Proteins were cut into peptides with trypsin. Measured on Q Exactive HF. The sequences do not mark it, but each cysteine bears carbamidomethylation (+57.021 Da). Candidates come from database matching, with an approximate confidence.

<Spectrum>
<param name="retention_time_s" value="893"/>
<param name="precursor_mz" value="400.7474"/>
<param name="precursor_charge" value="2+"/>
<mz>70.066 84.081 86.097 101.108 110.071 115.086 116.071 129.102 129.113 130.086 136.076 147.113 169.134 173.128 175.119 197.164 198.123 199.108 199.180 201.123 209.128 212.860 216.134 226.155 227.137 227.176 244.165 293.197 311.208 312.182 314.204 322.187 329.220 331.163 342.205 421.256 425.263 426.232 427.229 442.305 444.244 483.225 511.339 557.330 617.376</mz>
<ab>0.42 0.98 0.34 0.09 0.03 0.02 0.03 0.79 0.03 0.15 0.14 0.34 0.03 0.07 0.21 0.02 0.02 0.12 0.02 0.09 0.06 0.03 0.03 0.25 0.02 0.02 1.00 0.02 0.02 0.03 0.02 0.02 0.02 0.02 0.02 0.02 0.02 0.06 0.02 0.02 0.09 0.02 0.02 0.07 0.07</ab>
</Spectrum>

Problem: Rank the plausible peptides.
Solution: KSLIDPK
Certainty: near certain, 99%

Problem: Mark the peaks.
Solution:
mz,ion
147.11,y1 +K
244.17,y2 +P
216.13,b2 +KS
329.22,b3 +L
442.31,b4 +I
557.33,b5 +D
129.10,y1-H2O
130.09,y1-NH3
226.16,y2-H2O
227.14,y2-NH3
198.12,b2-H2O
199.11,b2-NH3
311.21,b3-H2O
101.11,a1
173.13,internal SL-CO
199.18,internal LI-CO
201.12,internal SL
227.18,internal LI
342.21,internal LID
70.07,immonium P
84.08,immonium K-NH3
86.10,immonium L/I

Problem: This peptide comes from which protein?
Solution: Parvulin-like PPIase (SAMN04488557_3909, A0A1I7NWB2, Hyphomicrobium facile), residues 316 to 322.